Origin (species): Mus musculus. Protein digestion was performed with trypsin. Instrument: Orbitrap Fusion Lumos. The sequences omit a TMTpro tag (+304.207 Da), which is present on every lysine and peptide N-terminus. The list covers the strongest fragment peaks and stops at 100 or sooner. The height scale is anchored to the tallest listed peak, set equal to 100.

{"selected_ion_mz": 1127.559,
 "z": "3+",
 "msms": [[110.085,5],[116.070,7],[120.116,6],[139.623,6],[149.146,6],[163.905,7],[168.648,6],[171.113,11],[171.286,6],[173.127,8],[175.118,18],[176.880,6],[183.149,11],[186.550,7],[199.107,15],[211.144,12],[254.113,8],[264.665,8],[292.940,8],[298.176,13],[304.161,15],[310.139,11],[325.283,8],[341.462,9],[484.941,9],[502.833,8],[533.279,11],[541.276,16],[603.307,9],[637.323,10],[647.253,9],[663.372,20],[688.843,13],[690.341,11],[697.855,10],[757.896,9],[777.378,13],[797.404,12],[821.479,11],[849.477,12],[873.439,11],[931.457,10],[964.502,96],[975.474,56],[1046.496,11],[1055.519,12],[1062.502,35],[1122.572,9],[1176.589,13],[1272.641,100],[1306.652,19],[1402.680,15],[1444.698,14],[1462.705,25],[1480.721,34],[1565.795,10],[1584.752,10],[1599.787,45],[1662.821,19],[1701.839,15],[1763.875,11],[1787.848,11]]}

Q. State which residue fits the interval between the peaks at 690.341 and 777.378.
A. Observed 87.037, residue mass 87.032, matched to serine (S).

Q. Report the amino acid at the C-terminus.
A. Arginine [R].

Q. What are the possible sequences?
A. RSN[Deamidated]SVDTGPSSSLSTPTEPLSPTSSLGEER
Posterior probability: 0.98

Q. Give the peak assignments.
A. 171.113 = internal-LG; 175.118 = y1; 183.149 = internal-PL-28; 199.107 = internal-TP; 211.144 = internal-PL; 298.176 = internal-PLS; 304.161 = y2; 533.279 = b7^2; 603.307 = y5; 663.372 = b3; 688.843 = b11-17^2; 690.341 = y6; 777.378 = y7; 797.404 = b13^2; 821.479 = a5; 849.477 = b5; 931.457 = b16-17^2; 964.502 = b6; 975.474 = y9; 1046.496 = b18-17^2; 1062.502 = y10; 1122.572 = b8; 1272.641 = y12; 1306.652 = b10; 1462.705 = b12-18; 1480.721 = b12; 1599.787 = y15; 1662.821 = b14-18; 1763.875 = b15-18; 1787.848 = y17

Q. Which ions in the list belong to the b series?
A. b3, b5, b6, b7, b8, b10, b12 and b13.